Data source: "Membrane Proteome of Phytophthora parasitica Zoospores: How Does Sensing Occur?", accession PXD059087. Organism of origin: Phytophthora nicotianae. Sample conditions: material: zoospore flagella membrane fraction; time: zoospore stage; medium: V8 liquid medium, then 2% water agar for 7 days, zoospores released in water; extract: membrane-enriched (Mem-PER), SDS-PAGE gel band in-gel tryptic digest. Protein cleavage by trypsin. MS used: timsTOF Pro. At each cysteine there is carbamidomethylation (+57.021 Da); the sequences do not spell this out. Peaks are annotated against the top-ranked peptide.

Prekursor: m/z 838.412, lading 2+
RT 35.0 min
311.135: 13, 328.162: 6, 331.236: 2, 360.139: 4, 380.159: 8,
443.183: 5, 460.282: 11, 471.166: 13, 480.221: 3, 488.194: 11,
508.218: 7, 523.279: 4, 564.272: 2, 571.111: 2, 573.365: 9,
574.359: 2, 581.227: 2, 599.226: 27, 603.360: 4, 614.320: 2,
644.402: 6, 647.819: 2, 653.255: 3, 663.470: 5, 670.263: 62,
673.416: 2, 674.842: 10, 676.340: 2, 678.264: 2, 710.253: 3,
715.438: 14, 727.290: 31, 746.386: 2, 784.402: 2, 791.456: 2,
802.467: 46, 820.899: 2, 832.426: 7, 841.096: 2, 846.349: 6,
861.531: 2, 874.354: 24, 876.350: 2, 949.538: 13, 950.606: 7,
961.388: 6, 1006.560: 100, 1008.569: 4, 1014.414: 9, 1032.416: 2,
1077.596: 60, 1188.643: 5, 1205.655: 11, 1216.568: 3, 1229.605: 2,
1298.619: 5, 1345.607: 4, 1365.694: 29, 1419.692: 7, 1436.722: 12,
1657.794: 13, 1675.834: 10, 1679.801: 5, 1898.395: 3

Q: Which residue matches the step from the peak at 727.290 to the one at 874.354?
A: Observed difference: 147.064. Matching residue: phenylalanine (F). Residue mass: 147.068.

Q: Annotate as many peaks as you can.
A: y3 at 331.24, y4 at 460.28, y5 at 573.37, y6 at 644.40, y7 at 715.44, y8 at 802.47, y9 at 949.54, y10 at 1006.56, y11 at 1077.60, y12 at 1205.66, y13 at 1365.69, y14 at 1436.72, b3 at 311.14, b4 at 471.17, b5 at 599.23, b6 at 670.26, b7 at 727.29, b8 at 874.35, b9 at 961.39, b10 at 1032.42, b13 at 1345.61, y12-NH3 at 1188.64, y13-NH3 2+ at 674.84, y14-NH3 at 1419.69, b7-NH3 at 710.25, b10-H2O at 1014.41, int QACQ at 488.19

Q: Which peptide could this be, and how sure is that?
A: (pyro)-QQACQAGFSAALELAK
Assignment confidence: 99%

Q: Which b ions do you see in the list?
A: b3, b4, b5, b6, b7, b8, b9, b10 and b13.

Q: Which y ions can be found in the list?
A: y3, y4, y5, y6, y7, y8, y9, y10, y11, y12, y13 and y14.

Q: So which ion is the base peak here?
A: The peak at m/z 1006.560 comes from y10, that is, the last 10 residues (GFSAALELAK), charge 1+.